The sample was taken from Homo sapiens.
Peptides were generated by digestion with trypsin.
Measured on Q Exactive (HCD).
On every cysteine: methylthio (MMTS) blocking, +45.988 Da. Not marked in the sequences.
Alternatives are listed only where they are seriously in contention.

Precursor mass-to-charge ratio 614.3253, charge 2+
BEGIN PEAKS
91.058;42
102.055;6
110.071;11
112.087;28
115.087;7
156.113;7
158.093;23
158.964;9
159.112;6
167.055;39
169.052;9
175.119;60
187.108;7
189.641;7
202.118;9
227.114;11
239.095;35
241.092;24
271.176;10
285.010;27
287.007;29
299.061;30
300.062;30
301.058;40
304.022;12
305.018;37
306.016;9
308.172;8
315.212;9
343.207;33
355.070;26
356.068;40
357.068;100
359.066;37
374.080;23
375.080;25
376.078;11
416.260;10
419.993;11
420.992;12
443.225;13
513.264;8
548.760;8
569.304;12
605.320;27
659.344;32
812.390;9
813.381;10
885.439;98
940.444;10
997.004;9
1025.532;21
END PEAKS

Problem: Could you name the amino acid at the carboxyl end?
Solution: R = arginine.

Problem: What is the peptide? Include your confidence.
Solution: VSRPENEQLR - 0.99

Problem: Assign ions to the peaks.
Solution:
102.055,immonium E
112.087,immonium R-17
158.093,y1-17
159.112,a2
175.119,y1
187.108,b2
271.176,y2-17
315.212,a3
343.207,b3
416.260,y3
443.225,y7^2+
569.304,b5
605.320,parent-18^2+
659.344,y5
812.390,b7
885.439,y7
940.444,b8

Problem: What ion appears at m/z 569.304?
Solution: The identity of the m/z 569.304 peak is b5: the first 5 residues (VSRPE), charge 1+.

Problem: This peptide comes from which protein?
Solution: Protein LSM14 homolog A (LSM14A, Q8ND56), residues 244 to 253.

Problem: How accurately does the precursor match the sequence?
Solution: theoretical_mz=614.3257; error=-0.6 ppm.

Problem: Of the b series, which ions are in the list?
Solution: b2, b3, b5, b7 and b8.